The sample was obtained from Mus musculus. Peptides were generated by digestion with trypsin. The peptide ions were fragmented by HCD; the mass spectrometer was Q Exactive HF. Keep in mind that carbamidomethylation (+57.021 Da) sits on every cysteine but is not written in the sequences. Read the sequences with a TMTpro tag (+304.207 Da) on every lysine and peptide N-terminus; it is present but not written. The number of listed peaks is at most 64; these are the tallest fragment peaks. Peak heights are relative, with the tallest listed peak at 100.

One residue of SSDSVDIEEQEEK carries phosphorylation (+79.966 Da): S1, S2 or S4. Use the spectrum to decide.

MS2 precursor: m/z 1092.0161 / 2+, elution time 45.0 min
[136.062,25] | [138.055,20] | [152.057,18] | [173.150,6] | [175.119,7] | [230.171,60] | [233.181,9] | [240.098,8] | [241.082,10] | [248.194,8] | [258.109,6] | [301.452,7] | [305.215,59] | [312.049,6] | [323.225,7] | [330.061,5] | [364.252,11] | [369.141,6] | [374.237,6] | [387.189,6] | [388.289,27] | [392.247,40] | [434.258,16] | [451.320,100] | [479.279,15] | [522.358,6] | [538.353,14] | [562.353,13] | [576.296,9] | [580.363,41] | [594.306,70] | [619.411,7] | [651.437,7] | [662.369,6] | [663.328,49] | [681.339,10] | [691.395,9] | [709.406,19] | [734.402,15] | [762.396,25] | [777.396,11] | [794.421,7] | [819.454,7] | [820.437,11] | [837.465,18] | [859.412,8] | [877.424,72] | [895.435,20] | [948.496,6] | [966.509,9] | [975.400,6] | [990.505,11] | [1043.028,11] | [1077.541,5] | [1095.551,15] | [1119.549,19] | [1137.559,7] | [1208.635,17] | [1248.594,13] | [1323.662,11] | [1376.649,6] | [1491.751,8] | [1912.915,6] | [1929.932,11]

The observation of b2 at 479.279 and b3 at 594.306 is consistent with S4 and inconsistent with S2. For b1 at 392.247, b2 at 479.279 and b3 at 594.306, S4 gives a match and placement on S1 gives none. The site turns out to be S4: SSDS(+79.97)VDIEEQEEK.

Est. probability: 0.99
Annotated peaks:
240.098 → int EQ-H2O
258.109 → int EQ
305.215 → tag ion
364.252 → a1
392.247 → b1
451.320 → y1
479.279 → b2
562.353 → y2-H2O
576.296 → b3-H2O
580.363 → y2
594.306 → b3
663.328 → b4-H3PO4
691.395 → y3-H2O
709.406 → y3
762.396 → b5-H3PO4
819.454 → y4-H2O
820.437 → y4-NH3
837.465 → y4
877.424 → b6-H3PO4
948.496 → y5-H2O
966.509 → y5
975.400 → b6
990.505 → b7-H3PO4
1043.028 → prec-H3PO4++
1077.541 → y6-H2O
1095.551 → y6
1119.549 → b8-H3PO4
1208.635 → y7
1248.594 → b9-H3PO4
1323.662 → y8
1376.649 → b10-H3PO4
1491.751 → y10-H3PO4